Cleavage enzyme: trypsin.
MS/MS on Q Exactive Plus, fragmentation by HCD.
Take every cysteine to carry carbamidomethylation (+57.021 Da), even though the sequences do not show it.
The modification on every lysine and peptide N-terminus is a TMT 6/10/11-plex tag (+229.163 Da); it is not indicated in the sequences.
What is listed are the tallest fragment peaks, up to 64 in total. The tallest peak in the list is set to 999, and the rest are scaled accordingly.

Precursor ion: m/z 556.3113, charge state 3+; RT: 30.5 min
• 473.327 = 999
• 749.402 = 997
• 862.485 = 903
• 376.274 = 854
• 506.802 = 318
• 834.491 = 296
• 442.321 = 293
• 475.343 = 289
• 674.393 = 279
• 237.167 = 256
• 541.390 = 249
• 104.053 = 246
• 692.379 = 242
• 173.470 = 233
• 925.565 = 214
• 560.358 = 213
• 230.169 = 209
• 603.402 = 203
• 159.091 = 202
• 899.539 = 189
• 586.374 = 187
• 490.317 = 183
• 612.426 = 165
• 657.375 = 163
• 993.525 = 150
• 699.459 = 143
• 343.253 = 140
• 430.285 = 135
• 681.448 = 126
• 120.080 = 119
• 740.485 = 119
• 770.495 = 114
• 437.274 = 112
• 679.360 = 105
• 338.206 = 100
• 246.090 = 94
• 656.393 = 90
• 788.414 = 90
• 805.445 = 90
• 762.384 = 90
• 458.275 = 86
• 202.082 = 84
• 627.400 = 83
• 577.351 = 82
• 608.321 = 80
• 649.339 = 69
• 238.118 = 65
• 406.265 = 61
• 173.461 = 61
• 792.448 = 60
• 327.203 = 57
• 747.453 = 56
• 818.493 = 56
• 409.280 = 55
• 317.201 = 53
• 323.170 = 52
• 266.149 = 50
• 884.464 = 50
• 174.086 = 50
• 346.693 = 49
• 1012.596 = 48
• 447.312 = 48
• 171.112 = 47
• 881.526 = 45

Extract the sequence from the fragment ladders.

With m/z 556.3113 and charge 3+, the precursor has a neutral mass of 1665.912 Da.

y ions: C-terminus first, starting mass water plus a proton (19.018):
y1 376.274: +357.256 = K(+229.16)
y2 473.327: +97.053 = P
y3 560.358: +87.031 = S
y5 805.445: +245.087 = possibly M + N (order not shown)
From the last y ion to the whole peptide (MH+): 861.47 = a gap (residues unknown)

The b ladder begins at 1.007 (a proton) and is read from the N-terminus:
b1 317.201: +316.194 = S with the terminal +229.16
b2 430.285: +113.084 = L/I
b3 577.351: +147.066 = F
b4 692.379: +115.028 = a gap consistent with D
b5 749.402: +57.023 = G
b6 862.485: +113.083 = L/I
b7 993.525: +131.040 = M

The complement of y 560.358 lies 114.04 from b 993.525: N

Partial sequence: SLF[115.028 Da]GLMNSPK. Each L may be isoleucine.

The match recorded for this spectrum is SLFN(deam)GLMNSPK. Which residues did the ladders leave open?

Gap 115.028 -> N(deam) (115.027)
Peptide mass: 1665.917 Da (calculated).

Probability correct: 99%
Assigned peaks: {"473.33": "y2+", "749.40": "b5+", "862.49": "b6+", "376.27": "y1+", "834.49": "a6+", "237.17": "y2++", "104.05": "M immonium", "692.38": "b4+", "560.36": "y3+", "230.17": "whole tag", "657.38": "y4-NH3+", "993.53": "b7+", "430.29": "b2+", "120.08": "F immonium", "246.09": "internal MN", "656.39": "y4-H2O+", "788.41": "y5-NH3+", "805.45": "y5+", "202.08": "internal NS", "577.35": "b3+", "317.20": "b1+", "174.09": "internal NS-CO", "171.11": "internal GL"}